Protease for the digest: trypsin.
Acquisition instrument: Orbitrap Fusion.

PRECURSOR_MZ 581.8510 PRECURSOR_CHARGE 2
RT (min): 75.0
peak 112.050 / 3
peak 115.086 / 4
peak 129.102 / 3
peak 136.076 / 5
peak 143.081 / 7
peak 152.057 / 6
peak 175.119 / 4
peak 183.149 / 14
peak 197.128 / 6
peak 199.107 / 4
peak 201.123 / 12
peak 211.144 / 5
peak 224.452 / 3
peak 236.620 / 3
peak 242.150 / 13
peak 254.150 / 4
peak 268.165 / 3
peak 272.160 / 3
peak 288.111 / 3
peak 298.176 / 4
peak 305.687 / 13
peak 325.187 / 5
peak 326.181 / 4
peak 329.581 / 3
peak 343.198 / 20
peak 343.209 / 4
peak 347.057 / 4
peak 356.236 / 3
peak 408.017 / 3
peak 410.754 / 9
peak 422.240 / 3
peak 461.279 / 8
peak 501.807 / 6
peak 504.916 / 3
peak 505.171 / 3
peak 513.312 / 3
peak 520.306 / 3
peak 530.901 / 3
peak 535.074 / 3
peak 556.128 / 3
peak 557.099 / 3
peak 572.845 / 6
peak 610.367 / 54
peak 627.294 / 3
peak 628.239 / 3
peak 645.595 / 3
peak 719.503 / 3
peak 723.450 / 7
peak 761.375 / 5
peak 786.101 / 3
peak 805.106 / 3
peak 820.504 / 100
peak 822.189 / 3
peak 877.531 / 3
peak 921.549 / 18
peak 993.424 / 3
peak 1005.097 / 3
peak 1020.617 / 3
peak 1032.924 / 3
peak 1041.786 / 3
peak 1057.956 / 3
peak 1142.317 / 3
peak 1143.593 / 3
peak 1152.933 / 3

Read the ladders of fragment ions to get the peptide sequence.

The precursor ion at m/z 581.8510 carries charge 2+, so its neutral mass is 1161.687 Da.

y series | from C-terminus | start H2O + H+ (19.018):
y1 175.119: +156.101 = R
y3 343.209: +168.090 = a gap consistent with A + P
y5 513.312: +170.103 = a gap consistent with A + V, or G + L/I
y6 610.367: +97.055 = P
y7 723.450: +113.083 = L/I
y9 921.549: +198.099 = a gap consistent with P + T
y10 1020.617: +99.068 = V
Interval from the last y ion to the full peptide (MH+): 142.08 = tentatively A + A

The b ions, taken from the N-terminus, build up from a proton (1.007):
b2 143.081: +142.074 = tentatively A + A
b3 242.150: +99.069 = V
b4 343.198: +101.048 = T

Given the precursor mass, the b ion at 343.198 and the y ion at 723.450 break bonds that are 97.05 apart: P

Reading, N- to C-terminus: [gap 142.074]VTPLP[gap 170.103][gap 168.090]R (unresolved stretches are given as masses). I and L are not distinguished.

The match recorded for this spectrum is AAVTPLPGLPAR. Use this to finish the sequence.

AA weighs 142.074, for the gap of 142.074.
GL weighs 170.106, for the gap of 170.103.
PA weighs 168.090, for the gap of 168.090.
Total: 1161.687 Da calculated, 1161.687 Da from the precursor.

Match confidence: 99%
What each peak is: 115.086 a2+ | 143.081 b2+ | 175.119 y1+ | 183.149 int PL-CO | 199.107 int TP | 201.123 int VT | 211.144 int PL | 242.150 b3+ | 254.150 int AVT-H2O | 268.165 int LPG | 272.160 int AVT | 298.176 int VTP | 305.687 y6++ | 325.187 b4-H2O+ | 326.181 y3-NH3+ | 343.198 b4+ | 343.209 y3+ | 410.754 y8++ | 422.240 b5-H2O+ | 461.279 y9++ | 501.807 y10-H2O++ | 513.312 y5+ | 572.845 precursor-H2O++ | 610.367 y6+ | 723.450 y7+ | 921.549 y9+ | 1020.617 y10+